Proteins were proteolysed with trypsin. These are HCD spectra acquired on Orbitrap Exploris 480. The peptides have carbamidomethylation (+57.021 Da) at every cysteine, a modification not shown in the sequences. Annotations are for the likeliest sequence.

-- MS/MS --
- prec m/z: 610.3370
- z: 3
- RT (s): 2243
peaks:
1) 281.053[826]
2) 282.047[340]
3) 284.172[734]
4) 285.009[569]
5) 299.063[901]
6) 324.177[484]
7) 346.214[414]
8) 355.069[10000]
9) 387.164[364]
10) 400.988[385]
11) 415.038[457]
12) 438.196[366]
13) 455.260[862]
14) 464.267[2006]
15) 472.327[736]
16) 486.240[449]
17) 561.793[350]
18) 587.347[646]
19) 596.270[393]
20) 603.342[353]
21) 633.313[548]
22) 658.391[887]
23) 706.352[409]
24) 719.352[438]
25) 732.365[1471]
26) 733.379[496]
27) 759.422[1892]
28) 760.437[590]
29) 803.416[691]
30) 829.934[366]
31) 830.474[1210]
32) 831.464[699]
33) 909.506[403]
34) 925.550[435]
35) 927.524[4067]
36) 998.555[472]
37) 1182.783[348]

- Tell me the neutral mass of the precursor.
  In daltons, 1827.989, from (m/z − 1.00728) × 3.

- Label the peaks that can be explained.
  y4+ 472.327, y5+ +D 587.347, y6+ +A 658.391, y7+ +T 759.422, y8+ +A 830.474, y9+ +P 927.524, y9++ 464.267, y10+ +A 998.555, b3+ +WAE 387.164, b4+ +V 486.240, b5+ +F 633.313, b6+ +V 732.365, y9-H2O+ 909.506, y9-H2O++ 455.260, int. VFV 346.214

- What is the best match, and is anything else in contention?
  WAEVFVVAPATADLLAR
Assignment confidence: 99%

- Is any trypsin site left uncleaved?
  None.

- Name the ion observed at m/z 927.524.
  The ion at m/z 927.524 is y9+, corresponding to the last 9 residues (PATADLLAR), charge 1+.